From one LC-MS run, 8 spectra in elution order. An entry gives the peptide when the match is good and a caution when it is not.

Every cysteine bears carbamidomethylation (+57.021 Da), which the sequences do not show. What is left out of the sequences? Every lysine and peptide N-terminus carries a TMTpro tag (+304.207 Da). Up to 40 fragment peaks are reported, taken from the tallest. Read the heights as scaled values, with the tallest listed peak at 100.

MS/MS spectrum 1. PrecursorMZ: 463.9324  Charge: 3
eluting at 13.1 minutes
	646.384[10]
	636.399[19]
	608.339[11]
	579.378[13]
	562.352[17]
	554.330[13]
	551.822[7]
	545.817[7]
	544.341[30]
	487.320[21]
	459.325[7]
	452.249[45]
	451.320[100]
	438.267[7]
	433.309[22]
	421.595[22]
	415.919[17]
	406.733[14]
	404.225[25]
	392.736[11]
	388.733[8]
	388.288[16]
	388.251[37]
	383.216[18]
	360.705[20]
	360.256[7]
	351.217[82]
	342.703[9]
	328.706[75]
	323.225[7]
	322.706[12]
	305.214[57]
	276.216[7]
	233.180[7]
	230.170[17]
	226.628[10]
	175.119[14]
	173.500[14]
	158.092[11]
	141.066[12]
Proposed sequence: GVGSPGAGLTGGR (60%)
Annotation:
y1-NH3: 158.092
y1: 175.119
whole tag: 305.214
a2: 433.309

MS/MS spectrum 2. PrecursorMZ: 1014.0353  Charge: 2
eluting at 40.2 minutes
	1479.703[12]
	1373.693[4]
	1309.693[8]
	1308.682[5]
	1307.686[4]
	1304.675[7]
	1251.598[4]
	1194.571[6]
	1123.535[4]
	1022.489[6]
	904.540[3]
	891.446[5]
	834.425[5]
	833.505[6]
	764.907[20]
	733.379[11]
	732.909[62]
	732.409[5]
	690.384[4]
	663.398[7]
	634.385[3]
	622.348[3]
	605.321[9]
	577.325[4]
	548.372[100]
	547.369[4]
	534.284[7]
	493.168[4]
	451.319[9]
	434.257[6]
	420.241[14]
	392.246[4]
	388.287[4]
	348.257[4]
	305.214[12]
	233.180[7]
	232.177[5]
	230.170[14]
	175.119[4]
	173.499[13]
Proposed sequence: DNAQTGMTAGLDPK (99%)
Modifications: only the fixed ones
Chemical formula: C73[13C]14H145N19[15N]4O29S
Intensity explained: 55%
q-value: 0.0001
Annotation:
whole tag: 305.214
a1: 392.246
b1: 420.241
y1: 451.319
b2: 534.284
y2: 548.372
a3: 577.325
b3: 605.321
y3: 663.398
b4: 733.379
y5: 833.505
b5: 834.425
b6: 891.446
y6: 904.540
b7: 1022.489
b8: 1123.535
b9: 1194.571
b10: 1251.598
b12: 1479.703

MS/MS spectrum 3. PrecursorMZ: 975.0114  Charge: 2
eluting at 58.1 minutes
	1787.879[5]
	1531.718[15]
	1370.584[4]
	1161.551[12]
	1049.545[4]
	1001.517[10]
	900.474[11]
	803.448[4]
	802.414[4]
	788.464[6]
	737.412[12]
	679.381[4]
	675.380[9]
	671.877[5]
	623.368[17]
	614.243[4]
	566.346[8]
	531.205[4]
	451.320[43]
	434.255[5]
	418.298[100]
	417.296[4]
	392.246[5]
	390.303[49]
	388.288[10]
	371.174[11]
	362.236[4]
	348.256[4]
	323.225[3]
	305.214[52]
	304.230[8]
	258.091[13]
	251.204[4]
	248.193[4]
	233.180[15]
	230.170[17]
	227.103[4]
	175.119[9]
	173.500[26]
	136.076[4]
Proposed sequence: LPCICTYNGDK (99%)
Modifications: only the fixed ones
Chemical formula: C72[13C]14H139N17[15N]4O25S2
Intensity explained: 71%
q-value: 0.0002
Annotation:
imm. Y: 136.076
int(PC): 258.091
whole tag: 305.214
int(PCI): 371.174
a1: 390.303
b1: 418.298
y1: 451.320
int(PCIC): 531.205
y2: 566.346
y3: 623.368
b3: 675.380
y4: 737.412
b4: 788.464
y5: 900.474
y6: 1001.517
b6: 1049.545
y7: 1161.551
y10: 1531.718

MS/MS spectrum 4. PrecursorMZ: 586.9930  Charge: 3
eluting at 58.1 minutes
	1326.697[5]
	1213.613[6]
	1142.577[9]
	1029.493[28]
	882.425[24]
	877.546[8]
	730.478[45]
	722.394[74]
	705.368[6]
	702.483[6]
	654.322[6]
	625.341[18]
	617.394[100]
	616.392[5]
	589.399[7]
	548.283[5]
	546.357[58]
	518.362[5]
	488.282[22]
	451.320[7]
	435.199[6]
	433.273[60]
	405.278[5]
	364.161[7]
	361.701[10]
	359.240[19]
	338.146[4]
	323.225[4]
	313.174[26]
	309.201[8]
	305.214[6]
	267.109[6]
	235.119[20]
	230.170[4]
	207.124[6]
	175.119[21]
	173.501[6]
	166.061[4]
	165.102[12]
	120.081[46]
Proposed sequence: QLAIFCPHEALR (99%)
Modifications: only the fixed ones
Chemical formula: C73[13C]7H128N20[15N]2O20S
Intensity explained: 92%
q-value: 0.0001
Annotation:
imm. F: 120.081
y1: 175.119
int(PH-CO): 207.124
int(PH): 235.119
int(HE): 267.109
whole tag: 305.214
y5^2: 313.174
int(HEA): 338.146
y3: 359.240
y6^2: 361.701
int(PHE): 364.161
a1: 405.278
b1: 433.273
int(PHEA): 435.199
y4: 488.282
a2: 518.362
b2: 546.357
int(PHEAL): 548.283
a3: 589.399
b3: 617.394
y5: 625.341
a4: 702.483
y6-NH3: 705.368
y6: 722.394
b4: 730.478
b5: 877.546
y7: 882.425
y8: 1029.493
y9: 1142.577
y10: 1213.613
y11: 1326.697

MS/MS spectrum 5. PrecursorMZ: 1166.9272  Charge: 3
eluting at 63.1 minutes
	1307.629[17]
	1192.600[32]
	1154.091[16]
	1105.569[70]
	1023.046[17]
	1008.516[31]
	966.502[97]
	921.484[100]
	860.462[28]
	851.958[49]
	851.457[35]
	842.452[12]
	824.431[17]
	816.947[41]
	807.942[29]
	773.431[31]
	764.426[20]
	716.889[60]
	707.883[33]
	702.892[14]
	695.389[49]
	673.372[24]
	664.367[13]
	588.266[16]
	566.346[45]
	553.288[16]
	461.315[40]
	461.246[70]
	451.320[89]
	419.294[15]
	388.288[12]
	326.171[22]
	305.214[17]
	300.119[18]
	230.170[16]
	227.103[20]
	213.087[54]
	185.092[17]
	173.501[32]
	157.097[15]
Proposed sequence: RPPSQSLTSSSLSSPDIFDSPSPEEDK (99%)
Modifications: only the fixed ones
Chemical formula: C138[13C]14H242N34[15N]4O55
Intensity explained: 93%
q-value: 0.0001
Annotation:
int(PS-CO): 157.097
int(PS): 185.092
int(PD): 213.087
int(PE): 227.103
int(SPD): 300.119
whole tag: 305.214
int(PDI): 326.171
y1: 451.320
y5^2: 461.246
b1: 461.315
y7^2: 553.288
y2: 566.346
int(PDIFD): 588.266
b10-H2O^2: 664.367
b10^2: 673.372
y3: 695.389
b11-H2O^2: 707.883
b11^2: 716.889
b12-H2O^2: 764.426
b12^2: 773.431
b13-H2O^2: 807.942
b13^2: 816.947
y4: 824.431
b14-H2O^2: 851.457
b14-H2O^2 isotope: 851.958
b14^2: 860.462
y5: 921.484
b16^2: 966.502
y6: 1008.516
b17^2: 1023.046
y7: 1105.569
b19^2: 1154.091
y8: 1192.600
y9: 1307.629

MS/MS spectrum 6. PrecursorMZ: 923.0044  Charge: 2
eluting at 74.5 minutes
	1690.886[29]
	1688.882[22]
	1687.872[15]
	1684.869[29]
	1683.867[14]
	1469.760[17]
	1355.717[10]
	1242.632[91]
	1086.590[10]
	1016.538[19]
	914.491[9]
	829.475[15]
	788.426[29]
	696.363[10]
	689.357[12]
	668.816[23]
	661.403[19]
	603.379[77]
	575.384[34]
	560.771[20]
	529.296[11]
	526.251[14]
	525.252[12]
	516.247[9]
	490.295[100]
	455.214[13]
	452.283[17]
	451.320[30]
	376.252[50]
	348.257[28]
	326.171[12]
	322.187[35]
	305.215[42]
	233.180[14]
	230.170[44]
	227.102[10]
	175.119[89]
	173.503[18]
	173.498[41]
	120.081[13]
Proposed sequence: ANIPEVEAVLNTDR (90%)
Modifications: only the fixed ones
Chemical formula: C73[13C]7H134N20[15N]2O27
Intensity explained: 60%
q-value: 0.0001
Annotation:
y1: 175.119
int(PE): 227.102
whole tag: 305.215
int(PEV): 326.171
a1: 348.257
b1: 376.252
int(PEVE): 455.214
b2: 490.295
int(PEVEA): 526.251
a3: 575.384
b3: 603.379
y7: 788.426
b5: 829.475
precursor-NH3^2: 914.491
y9: 1016.538
y11: 1242.632
y12: 1355.717
y13: 1469.760

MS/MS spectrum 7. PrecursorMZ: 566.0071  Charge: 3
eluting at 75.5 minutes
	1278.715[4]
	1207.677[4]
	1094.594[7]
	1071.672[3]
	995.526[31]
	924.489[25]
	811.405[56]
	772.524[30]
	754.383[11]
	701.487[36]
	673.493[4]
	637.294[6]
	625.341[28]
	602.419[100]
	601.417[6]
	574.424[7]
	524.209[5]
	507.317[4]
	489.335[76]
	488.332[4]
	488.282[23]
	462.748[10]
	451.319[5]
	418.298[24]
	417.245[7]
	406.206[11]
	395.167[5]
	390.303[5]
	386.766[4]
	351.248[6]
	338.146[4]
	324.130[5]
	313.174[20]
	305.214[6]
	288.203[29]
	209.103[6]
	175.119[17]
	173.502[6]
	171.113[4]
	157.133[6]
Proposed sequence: LALVALGEHAELR (99%)
Modifications: only the fixed ones
Chemical formula: C70[13C]7H131N19[15N]2O21
Intensity explained: 92%
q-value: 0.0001
Annotation:
int(VA): 171.113
y1: 175.119
int(HA): 209.103
y2: 288.203
whole tag: 305.214
y5^2: 313.174
int(GEH): 324.130
int(EHA): 338.146
a1: 390.303
int(GEHA): 395.167
y7^2: 406.206
y3: 417.245
b1: 418.298
y8^2: 462.748
y4: 488.282
b2: 489.335
a3: 574.424
b3: 602.419
y5: 625.341
a4: 673.493
b4: 701.487
y6: 754.383
b5: 772.524
y7: 811.405
y8: 924.489
y9: 995.526
b8: 1071.672
y10: 1094.594
y11: 1207.677
y12: 1278.715

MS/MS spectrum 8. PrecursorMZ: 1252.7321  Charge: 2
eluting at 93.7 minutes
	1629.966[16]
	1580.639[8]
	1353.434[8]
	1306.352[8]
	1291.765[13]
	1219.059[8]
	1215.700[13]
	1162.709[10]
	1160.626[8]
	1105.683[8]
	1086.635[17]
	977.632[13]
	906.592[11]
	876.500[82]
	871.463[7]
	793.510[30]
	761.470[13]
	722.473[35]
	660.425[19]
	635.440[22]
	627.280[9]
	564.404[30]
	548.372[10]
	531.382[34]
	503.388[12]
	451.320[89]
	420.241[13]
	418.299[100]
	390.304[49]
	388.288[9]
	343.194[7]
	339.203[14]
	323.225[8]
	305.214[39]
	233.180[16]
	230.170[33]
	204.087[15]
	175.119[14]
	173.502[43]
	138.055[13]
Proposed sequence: ILETDPLQQGQALASALK (99%)
Modifications: only the fixed ones
Chemical formula: C99[13C]14H192N24[15N]4O34
Intensity explained: 69%
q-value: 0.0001
Annotation:
whole tag: 305.214
int(PLQ): 339.203
a1: 390.304
b1: 418.299
y1: 451.320
a2: 503.388
b2: 531.382
y2: 564.404
y3: 635.440
b3: 660.425
y4: 722.473
b4: 761.470
y5: 793.510
b5: 876.500
y6: 906.592
y7: 977.632
b7: 1086.635
y8: 1105.683
y9: 1162.709

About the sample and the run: The sample analysed here came from Rattus norvegicus. The sample: material: whole brain. The proteins underwent trypsin digestion. MS2 spectra: HCD, acquired on Orbitrap Fusion.